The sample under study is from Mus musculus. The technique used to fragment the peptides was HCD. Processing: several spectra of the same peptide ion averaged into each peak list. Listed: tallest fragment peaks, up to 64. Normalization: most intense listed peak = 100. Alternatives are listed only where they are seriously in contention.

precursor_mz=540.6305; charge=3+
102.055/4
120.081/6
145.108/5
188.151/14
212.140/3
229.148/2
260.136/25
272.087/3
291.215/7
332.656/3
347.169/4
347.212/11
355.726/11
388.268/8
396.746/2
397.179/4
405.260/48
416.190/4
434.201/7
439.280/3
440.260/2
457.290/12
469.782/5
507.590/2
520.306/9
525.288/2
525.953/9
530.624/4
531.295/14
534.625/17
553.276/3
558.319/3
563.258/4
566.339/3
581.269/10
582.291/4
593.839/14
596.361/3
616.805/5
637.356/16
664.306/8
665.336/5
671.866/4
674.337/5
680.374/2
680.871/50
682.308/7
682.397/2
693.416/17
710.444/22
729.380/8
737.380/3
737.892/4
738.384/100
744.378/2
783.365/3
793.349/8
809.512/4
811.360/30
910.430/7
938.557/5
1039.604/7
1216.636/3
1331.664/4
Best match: [iTRAQ4plex]-DQT[Phospho]LEVFK[iTRAQ4plex]K[iTRAQ4plex]
Assignment confidence: uncertain, 60%
Ion assignments: 102.055 [immonium E]; 120.081 [immonium F]; 145.108 [whole tag]; 260.136 [b1]; 291.215 [y1]; 469.782 [y5^2+]; 534.625 [precursor-H2O^3+]; 664.306 [b4-H2O]; 665.336 [b8^2+]; 671.866 [y8-H2O^2+]; 680.871 [y8^2+]; 682.308 [b4]; 793.349 [b5-H2O]; 811.360 [b5]; 910.430 [b6]; 938.557 [y5]